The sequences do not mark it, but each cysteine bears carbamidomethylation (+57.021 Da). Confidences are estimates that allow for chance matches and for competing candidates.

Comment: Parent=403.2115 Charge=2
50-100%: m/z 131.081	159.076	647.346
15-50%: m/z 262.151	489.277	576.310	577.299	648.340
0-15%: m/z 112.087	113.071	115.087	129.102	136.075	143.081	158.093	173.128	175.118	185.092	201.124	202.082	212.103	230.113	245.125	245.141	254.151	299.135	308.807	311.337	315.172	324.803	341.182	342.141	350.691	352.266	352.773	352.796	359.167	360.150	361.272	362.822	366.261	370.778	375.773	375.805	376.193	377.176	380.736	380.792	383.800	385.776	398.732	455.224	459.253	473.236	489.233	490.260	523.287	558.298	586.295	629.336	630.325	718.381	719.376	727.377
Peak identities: 175.118 = y1 +R | 262.151 = y2 +S | 376.193 = y3 +N | 489.277 = y4 +L | 245.141 = y4^2+ | 576.310 = y5 +S | 647.346 = y6 +A | 718.381 = y7 +A | 159.076 = b2 +SA | 230.113 = b3 +A | 158.093 = y1-17 | 245.125 = y2-17 | 359.167 = y3-17 | 558.298 = y5-18 | 629.336 = y6-18 | 630.325 = y6-17 | 315.172 = y6-18^2+ | 350.691 = y7-18^2+ | 212.103 = b3-18 | 299.135 = b4-18 | 131.081 = a2 | 115.087 = int(AA-28) | 143.081 = int(AA) | 173.128 = int(SL-28) | 201.124 = int(SL) | 202.082 = int(NS) | 112.087 = R-17 immonium
Best candidate: SAASLNSR [99%]
PTMs: none
Monoisotopic mass: 804.4090 Da
Matched intensity: 72%
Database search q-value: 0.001
Source protein: Serine protease 1 (PRSS1, P00760)
Location: 115-122
Taxon: Bos taurus
Observed mass: 804.408 Da
Order not fixed by the main ion series: none

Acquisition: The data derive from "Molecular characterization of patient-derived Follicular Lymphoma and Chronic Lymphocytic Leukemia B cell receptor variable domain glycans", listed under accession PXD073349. In terms of species, the sample is from Homo sapiens. Gel bands reduced (DTT), alkylated (iodoacetamide), in-gel trypsin digestion, optionally followed by endo Glu-C; C18 nanoHPLC (50 cm) coupled to Orbitrap Exploris 480, DDA Top20 HCD with HexNAc oxonium (204.087) triggered stepped-energy MS2. The digest was prepared with trypsin. Measured on Orbitrap Exploris 480.